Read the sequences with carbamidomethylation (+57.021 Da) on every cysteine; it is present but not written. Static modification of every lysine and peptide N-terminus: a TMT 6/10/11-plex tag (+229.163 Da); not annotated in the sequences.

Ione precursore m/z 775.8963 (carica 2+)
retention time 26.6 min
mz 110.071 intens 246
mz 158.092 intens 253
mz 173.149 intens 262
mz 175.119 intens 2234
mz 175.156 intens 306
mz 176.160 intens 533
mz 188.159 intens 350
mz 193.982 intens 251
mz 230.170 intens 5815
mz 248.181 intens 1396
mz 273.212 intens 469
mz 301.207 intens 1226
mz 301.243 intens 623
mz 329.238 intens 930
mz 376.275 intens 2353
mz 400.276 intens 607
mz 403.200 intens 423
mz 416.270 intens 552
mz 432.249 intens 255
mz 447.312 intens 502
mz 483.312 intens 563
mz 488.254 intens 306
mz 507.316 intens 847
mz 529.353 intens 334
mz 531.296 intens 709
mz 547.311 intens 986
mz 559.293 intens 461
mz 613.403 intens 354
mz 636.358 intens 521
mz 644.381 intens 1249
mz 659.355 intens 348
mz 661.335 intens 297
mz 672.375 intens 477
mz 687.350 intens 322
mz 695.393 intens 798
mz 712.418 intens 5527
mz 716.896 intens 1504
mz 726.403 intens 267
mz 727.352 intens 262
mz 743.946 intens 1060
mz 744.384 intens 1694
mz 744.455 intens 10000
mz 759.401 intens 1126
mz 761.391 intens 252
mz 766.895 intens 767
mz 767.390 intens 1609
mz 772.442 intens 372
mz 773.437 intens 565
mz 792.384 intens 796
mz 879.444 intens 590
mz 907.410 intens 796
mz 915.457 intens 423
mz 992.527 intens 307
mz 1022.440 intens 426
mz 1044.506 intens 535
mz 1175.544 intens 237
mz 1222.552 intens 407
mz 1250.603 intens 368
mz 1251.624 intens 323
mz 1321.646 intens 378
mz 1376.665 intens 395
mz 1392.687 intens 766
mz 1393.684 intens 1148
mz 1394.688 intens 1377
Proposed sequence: VSLN[Deamidated]DSLSSQDR
Confidence: confident, 99%
Modified residues: deamidation on N4; Matched intensity: 27%; Measured neutral mass: 1549.778 Da
Annotation:
mz 110.071 intens 246 [n/a]
mz 158.092 intens 253 [y1-NH3]
mz 173.149 intens 262 [n/a]
mz 175.119 intens 2234 [y1]
mz 175.156 intens 306 [n/a]
mz 176.160 intens 533 [n/a]
mz 188.159 intens 350 [n/a]
mz 193.982 intens 251 [n/a]
mz 230.170 intens 5815 [whole tag]
mz 248.181 intens 1396 [n/a]
mz 273.212 intens 469 [n/a]
mz 301.207 intens 1226 [n/a]
mz 301.243 intens 623 [a1]
mz 329.238 intens 930 [b1]
mz 376.275 intens 2353 [n/a]
mz 400.276 intens 607 [n/a]
mz 403.200 intens 423 [n/a]
mz 416.270 intens 552 [b2]
mz 432.249 intens 255 [n/a]
mz 447.312 intens 502 [n/a]
mz 483.312 intens 563 [n/a]
mz 488.254 intens 306 [n/a]
mz 507.316 intens 847 [n/a]
mz 529.353 intens 334 [b3]
mz 531.296 intens 709 [n/a]
mz 547.311 intens 986 [n/a]
mz 559.293 intens 461 [n/a]
mz 613.403 intens 354 [n/a]
mz 636.358 intens 521 [n/a]
mz 644.381 intens 1249 [b4]
mz 659.355 intens 348 [n/a]
mz 661.335 intens 297 [n/a]
mz 672.375 intens 477 [n/a]
mz 687.350 intens 322 [n/a]
mz 695.393 intens 798 [n/a]
mz 712.418 intens 5527 [n/a]
mz 716.896 intens 1504 [n/a]
mz 726.403 intens 267 [n/a]
mz 727.352 intens 262 [n/a]
mz 743.946 intens 1060 [n/a]
mz 744.384 intens 1694 [n/a]
mz 744.455 intens 10000 [n/a]
mz 759.401 intens 1126 [b5]
mz 761.391 intens 252 [n/a]
mz 766.895 intens 767 [prec-H2O++]
mz 767.390 intens 1609 [n/a]
mz 772.442 intens 372 [n/a]
mz 773.437 intens 565 [n/a]
mz 792.384 intens 796 [y7]
mz 879.444 intens 590 [n/a]
mz 907.410 intens 796 [y8]
mz 915.457 intens 423 [n/a]
mz 992.527 intens 307 [n/a]
mz 1022.440 intens 426 [y9]
mz 1044.506 intens 535 [n/a]
mz 1175.544 intens 237 [n/a]
mz 1222.552 intens 407 [y11]
mz 1250.603 intens 368 [n/a]
mz 1251.624 intens 323 [n/a]
mz 1321.646 intens 378 [n/a]
mz 1376.665 intens 395 [b11]
mz 1392.687 intens 766 [n/a]
mz 1393.684 intens 1148 [n/a]
mz 1394.688 intens 1377 [n/a]

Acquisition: The specimen is from Oceanidesulfovibrio marinus. Recorded for this sample: run type: fraction series; strain: CS1; material: cells. Digest: trypsin. Fragmentation by HCD; spectra measured on Q Exactive Plus.